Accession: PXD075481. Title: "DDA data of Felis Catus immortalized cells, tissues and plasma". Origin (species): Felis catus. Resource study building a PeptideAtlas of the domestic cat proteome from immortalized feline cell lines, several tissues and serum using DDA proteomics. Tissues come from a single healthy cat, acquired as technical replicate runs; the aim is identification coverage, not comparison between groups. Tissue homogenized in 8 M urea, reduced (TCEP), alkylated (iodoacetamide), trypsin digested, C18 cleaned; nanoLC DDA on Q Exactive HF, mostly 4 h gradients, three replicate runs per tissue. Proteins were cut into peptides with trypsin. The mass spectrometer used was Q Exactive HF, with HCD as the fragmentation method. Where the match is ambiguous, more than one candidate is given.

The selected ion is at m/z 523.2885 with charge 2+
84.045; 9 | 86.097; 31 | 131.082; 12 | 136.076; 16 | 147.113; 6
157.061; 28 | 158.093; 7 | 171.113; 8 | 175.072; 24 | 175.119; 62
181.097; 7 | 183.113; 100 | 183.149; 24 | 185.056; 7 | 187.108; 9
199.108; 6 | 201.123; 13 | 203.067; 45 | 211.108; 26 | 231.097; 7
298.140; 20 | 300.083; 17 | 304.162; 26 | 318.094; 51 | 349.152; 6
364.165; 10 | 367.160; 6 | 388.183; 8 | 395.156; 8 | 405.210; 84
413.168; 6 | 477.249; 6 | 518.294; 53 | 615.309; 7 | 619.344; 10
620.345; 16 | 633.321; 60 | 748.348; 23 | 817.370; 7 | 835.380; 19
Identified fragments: {"86.097": "L/I immonium", "131.082": "a(2)", "364.165": "y(3)", "147.113": "y(1)", "477.249": "y(4)"}
Best candidate: GTPTVLIGC(cam)K (0.70)